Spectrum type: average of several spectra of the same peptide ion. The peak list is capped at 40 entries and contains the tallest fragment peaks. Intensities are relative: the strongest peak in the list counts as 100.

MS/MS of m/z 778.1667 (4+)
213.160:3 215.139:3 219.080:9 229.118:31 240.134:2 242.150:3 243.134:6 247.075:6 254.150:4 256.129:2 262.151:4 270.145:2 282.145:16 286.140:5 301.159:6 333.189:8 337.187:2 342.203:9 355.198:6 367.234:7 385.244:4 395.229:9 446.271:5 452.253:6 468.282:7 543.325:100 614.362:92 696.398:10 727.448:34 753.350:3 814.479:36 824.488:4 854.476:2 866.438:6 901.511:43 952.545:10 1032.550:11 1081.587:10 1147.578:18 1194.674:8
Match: EVALGEN(+0.98)GIIEGAKPGTVLIDMSSIAPLASR
Probability: 0.90
Not ruled out: none in contention
Modifications: deamidation on N7 | Elemental formula: C135H229N35O46S | From protein: 2-hydroxy-3-oxopropionate reductase (garR, P0ABQ2) | Position in protein: 72-102 | Taxon: Escherichia coli | Order not shown by the fragments: E1-V2, A3-I20, S30-R31
Fragment ions:
213.160 3 int. VL
215.139 3 int. IE-CO
219.080 9 int. MS
229.118 31 b2
240.134 2 n/a
242.150 3 int. ALG
243.134 6 int. IE
247.075 6 int. DM
254.150 4 n/a
256.129 2 int. PGT
262.151 4 y2
270.145 2 n/a
282.145 16 b3-H2O
286.140 5 int. N(+0.98)GI
301.159 6 n/a
333.189 8 y3
337.187 2 n/a
342.203 9 int. LID
355.198 6 int. PGTV
367.234 7 n/a
385.244 4 n/a
395.229 9 b4-H2O
446.271 5 y4
452.253 6 b5-H2O
468.282 7 int. PGTVL
543.325 100 y5
614.362 92 y6
696.398 10 n/a
727.448 34 y7
753.350 3 n/a
814.479 36 y8
824.488 4 n/a
854.476 2 n/a
866.438 6 n/a
901.511 43 y9
952.545 10 n/a
1032.550 11 y10
1081.587 10 n/a
1147.578 18 y11
1194.674 8 n/a

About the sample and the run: The sample is from Escherichia coli. MS/MS fragmentation: HCD.